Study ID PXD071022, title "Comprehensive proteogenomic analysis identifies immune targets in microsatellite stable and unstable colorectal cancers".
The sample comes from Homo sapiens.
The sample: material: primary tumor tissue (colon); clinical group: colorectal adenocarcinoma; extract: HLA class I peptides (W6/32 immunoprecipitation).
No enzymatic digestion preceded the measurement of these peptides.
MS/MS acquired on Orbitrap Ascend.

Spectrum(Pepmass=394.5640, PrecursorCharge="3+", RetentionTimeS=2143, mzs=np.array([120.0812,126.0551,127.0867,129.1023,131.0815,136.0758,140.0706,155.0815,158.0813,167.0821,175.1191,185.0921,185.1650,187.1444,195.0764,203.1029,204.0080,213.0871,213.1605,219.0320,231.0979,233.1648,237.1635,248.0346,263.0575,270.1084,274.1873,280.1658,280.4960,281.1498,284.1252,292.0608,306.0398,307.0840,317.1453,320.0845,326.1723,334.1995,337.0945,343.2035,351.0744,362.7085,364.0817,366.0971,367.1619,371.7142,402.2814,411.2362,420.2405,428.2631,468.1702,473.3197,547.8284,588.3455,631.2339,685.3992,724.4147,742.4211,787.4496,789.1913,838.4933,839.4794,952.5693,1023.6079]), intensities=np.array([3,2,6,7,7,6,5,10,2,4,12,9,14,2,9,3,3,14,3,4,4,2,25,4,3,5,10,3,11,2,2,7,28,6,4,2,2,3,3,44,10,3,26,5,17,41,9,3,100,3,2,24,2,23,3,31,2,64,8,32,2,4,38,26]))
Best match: GTALPAPDRKR (95%)
Formula: C50H88N18O15
Precursor mass error: +2.1 ppm
Cleavages seen: 5 of 10
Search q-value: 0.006
Source protein: E3 ubiquitin-protein ligase RNF123 (RNF123, Q5XPI4)
Protein positions: 1199-1209
Neutral mass: 1180.670 Da
Order not shown by the fragments: G1-T2, A6-K10
Matched peaks: y7++ 420.2405, y6 742.4211, b4 343.2035, y6++ 371.7142, y8 952.5693, y9 1023.6079, PD internal 213.0871, y1 175.1191, PD-CO internal 185.0921, a2 131.0815, y7 839.4794, y7-H2O++ 411.2362, y6-H2O++ 362.7085, y6-H2O 724.4147, APD internal 284.1252